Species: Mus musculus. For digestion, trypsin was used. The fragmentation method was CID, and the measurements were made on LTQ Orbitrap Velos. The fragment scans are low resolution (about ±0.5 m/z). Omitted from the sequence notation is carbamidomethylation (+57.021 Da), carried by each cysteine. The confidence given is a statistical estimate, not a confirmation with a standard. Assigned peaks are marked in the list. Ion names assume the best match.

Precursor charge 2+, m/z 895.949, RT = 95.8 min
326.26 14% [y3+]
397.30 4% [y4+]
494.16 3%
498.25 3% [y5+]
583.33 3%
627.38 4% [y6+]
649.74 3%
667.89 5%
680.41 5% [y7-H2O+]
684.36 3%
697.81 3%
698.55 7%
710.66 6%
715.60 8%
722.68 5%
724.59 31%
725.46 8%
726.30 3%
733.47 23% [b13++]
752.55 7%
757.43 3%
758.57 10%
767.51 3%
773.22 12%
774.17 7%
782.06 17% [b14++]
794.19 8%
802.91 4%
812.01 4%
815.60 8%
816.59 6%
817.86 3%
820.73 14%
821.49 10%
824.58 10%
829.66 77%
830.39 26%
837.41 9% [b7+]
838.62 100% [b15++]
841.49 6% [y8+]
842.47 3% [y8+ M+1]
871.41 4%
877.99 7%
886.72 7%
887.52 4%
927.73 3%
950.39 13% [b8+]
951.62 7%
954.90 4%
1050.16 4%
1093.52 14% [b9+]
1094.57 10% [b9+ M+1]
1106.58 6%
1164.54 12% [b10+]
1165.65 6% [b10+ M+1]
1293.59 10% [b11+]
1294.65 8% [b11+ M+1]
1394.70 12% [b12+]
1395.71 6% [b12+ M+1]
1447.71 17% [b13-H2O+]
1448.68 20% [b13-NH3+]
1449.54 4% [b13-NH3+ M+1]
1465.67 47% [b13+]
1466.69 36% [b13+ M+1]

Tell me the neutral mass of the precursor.
The calculation (m/z − 1.00728) × 2 returns 1789.883 Da.

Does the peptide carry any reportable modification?
Yes, report methylation on E9.

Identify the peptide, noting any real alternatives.
TNHQLENLE[+14.0157]AETAPLP
Estimated confidence: fairly confident
Could also be: none

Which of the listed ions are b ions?
b7, b8, b9, b10, b11, b12, b13, b14 and b15.

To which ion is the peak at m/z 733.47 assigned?
The annotation at m/z 733.47 is b13++, which stands for the first 13 residues (TNHQLENLEAETA), charge 2+.